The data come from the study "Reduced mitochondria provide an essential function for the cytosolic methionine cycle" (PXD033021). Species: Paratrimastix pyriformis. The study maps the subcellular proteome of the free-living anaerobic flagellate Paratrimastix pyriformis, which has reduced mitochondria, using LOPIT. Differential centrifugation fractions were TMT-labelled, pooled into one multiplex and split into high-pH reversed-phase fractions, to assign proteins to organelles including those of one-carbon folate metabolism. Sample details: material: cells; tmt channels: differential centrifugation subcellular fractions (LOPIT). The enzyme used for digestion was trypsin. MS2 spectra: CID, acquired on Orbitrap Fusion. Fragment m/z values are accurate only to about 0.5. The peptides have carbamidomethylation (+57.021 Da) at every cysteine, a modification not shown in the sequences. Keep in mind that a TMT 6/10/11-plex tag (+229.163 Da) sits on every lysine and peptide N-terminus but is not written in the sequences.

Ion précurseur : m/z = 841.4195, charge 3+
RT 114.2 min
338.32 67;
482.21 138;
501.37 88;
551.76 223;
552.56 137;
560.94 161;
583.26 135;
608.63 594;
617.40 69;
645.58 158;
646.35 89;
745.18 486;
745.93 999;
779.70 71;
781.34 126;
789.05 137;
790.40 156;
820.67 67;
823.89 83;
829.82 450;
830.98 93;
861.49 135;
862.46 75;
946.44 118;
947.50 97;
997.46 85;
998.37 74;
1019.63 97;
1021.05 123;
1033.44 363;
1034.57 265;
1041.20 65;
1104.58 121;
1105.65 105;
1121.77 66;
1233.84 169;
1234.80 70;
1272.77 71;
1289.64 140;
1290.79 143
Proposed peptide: VANYIASATLGQASTDM[+15.9949]TGSYR - almost certain
Mods: oxidation on M17
Molecular formula: C104[13C]4H173N28[15N]O38S
Theoretical neutral mass: 2521.2322 Da
Precursor mass error: +1.8 ppm
Intensity explained: 50%
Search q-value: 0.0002
Taxon: Paratrimastix pyriformis
Measured neutral mass: 2521.237 Da
Identified fragments: {"338.32": "y2", "482.21": "y4", "583.26": "y5", "946.44": "y8", "1033.44": "y9", "1104.58": "y10", "1289.64": "y12", "645.58": "y12++", "790.40": "b5", "861.49": "b6", "1019.63": "b8", "560.94": "b9++", "1233.84": "b10", "1290.79": "b11", "745.18": "b13++", "789.05": "b14++", "1021.05": "b18++", "1272.77": "b11-H2O", "862.46": "b6 iso1", "1034.57": "y9 iso1", "1105.65": "y10 iso1", "1234.80": "b10 iso1"}